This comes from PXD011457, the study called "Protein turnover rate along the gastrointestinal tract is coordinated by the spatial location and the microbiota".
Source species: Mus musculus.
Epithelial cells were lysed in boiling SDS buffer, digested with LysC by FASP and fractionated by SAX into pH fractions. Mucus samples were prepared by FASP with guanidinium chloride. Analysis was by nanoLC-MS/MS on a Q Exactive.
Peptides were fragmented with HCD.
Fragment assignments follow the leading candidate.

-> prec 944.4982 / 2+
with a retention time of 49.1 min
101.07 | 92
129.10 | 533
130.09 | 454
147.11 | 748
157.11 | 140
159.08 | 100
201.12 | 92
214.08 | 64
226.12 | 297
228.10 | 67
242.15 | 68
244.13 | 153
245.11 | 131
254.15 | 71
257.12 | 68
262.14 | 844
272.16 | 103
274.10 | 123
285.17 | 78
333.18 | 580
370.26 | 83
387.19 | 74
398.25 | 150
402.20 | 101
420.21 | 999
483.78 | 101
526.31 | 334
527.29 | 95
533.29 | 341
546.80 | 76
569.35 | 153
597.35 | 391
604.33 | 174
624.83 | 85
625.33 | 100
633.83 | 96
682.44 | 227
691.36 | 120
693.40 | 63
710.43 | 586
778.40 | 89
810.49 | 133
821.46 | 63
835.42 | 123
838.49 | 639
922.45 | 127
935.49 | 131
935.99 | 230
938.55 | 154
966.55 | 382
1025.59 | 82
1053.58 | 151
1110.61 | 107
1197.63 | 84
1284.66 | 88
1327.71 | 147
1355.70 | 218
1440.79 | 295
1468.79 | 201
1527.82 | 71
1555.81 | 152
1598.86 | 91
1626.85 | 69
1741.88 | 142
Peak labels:
* 147.11 = y(1) +K
* 262.14 = y(2) +D
* 333.18 = y(3) +A
* 420.21 = y(4) +S
* 533.29 = y(5) +L
* 604.33 = y(6) +A
* 691.36 = y(7) +S
* 778.40 = y(8) +S
* 835.42 = y(9) +G
* 922.45 = y(10) +S
* 285.17 = b(2) +RQ
* 398.25 = b(3) +L
* 526.31 = b(4) +Q
* 597.35 = b(5) +A
* 710.43 = b(6) +L
* 838.49 = b(7) +Q
* 966.55 = b(8) +Q
* 1053.58 = b(9) +S
* 527.29 = b(9)++
* 1110.61 = b(10) +G
* 1197.63 = b(11) +S
* 1284.66 = b(12) +S
* 1355.70 = b(13) +A
* 1468.79 = b(14) +L
* 1555.81 = b(15) +S
* 1626.85 = b(16) +A
* 1741.88 = b(17) +D
* 129.10 = y(1)-H2O
* 130.09 = y(1)-NH3
* 244.13 = y(2)-H2O
* 245.11 = y(2)-NH3
* 402.20 = y(4)-H2O
* 693.40 = b(6)-NH3
* 821.46 = b(7)-NH3
* 546.80 = b(10)-H2O++
* 633.83 = b(12)-H2O++
* 370.26 = a(3)
* 569.35 = a(5)
* 682.44 = a(6)
* 810.49 = a(7)
* 938.55 = a(8)
* 1025.59 = a(9)
* 1327.71 = a(13)
* 1440.79 = a(14)
* 1527.82 = a(15)
* 1598.86 = a(16)
* 935.49 = prec-H2O++
* 935.99 = prec-NH3++
* 159.08 = internal-SA
* 201.12 = internal-LS
* 242.15 = internal-QL
* 254.15 = internal-SAL-H2O
* 257.12 = internal-QQ
* 272.16 = internal-SAL
* 274.10 = internal-SAD
* 387.19 = internal-LSAD
* 101.07 = immonium Q
Top hit: RQLQALQQSGSSALSADK
Confidence: 99%
Formula: C77H134N26O29 | Calculated monoisotopic mass: 1886.9810 Da | Precursor error: +0.4 ppm | Matched intensity: 93% | Backbone bonds with an ion: 16 of 17 | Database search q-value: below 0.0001 | Source protein: Angiotensin-converting enzyme 2 (Ace2, Q8R0I0) | Observed mass: 1886.982 Da | Residues whose order the peaks leave open: R1-Q2